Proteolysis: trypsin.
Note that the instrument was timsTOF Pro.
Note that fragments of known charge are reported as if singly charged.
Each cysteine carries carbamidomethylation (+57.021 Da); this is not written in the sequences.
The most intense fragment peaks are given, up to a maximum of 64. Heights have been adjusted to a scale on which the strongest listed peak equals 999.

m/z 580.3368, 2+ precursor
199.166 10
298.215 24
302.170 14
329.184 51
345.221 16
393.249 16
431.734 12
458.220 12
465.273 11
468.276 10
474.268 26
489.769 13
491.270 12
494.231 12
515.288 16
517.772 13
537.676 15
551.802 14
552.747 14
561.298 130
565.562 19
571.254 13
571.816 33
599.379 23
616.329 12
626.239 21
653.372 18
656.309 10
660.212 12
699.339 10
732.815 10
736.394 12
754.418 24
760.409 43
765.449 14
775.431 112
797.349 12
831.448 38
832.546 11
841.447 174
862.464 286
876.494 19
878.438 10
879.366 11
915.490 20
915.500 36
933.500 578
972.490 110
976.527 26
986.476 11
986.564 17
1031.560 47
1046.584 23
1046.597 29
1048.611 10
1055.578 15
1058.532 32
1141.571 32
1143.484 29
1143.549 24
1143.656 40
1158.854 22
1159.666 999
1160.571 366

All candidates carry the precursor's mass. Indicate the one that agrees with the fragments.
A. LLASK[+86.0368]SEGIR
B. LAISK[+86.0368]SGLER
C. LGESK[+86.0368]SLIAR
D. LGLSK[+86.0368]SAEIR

LLASK[+86.0368]SEGIR (A).

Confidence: 90%
Interpreted peaks: 345.221 (y3), 474.268 (y4), 561.298 (y5), 775.431 (y6), 862.464 (y7), 431.734 (y7^2), 933.500 (y8), 1046.584 (y9), 298.215 (b3), 599.379 (b5), 915.490 (y8-H2O), 515.288 (y9-NH3^2), 1159.666 (prec)